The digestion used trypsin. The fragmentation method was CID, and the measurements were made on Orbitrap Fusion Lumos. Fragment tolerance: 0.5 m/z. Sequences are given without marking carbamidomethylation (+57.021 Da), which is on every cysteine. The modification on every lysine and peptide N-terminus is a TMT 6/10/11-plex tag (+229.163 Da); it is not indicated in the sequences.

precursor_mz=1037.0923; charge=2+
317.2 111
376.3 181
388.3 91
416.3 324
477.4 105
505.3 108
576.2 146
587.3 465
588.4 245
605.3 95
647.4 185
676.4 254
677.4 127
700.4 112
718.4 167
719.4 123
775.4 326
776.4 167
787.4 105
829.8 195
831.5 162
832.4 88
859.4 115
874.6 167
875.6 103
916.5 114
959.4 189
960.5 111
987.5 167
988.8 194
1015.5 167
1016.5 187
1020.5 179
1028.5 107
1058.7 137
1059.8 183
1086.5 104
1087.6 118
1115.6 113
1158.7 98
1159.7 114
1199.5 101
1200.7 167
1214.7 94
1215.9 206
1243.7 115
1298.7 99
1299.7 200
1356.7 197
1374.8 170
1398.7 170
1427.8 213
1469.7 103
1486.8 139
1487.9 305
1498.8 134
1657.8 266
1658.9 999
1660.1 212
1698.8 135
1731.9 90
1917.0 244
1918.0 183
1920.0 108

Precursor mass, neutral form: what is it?
2072.170 Da, i.e. (m/z − 1.00728) × 2.

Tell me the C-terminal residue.
K (lysine).

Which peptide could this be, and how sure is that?
SVPGCEGVALVVAQTK
Confidence: 99%

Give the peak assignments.
b1 = 317.2, y1 = 376.3, a2 = 388.3, b2 = 416.3, y2 = 477.4, y3-H2O = 587.3, y3 = 605.3, y4 = 676.4, y4 M+1 = 677.4, y5 = 775.4, y5 M+1 = 776.4, a6 = 831.5, b6 = 859.4, y6 = 874.6, y6 M+1 = 875.6, b7 = 916.5, y7 = 987.5, b8 = 1015.5, y8 = 1058.7, b9 = 1086.5, b10 = 1199.5, y10 = 1214.7, b11 = 1298.7, y12-NH3 = 1486.8, y14 = 1657.8

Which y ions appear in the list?
y1, y2, y3, y4, y5, y6, y7, y8, y10 and y14.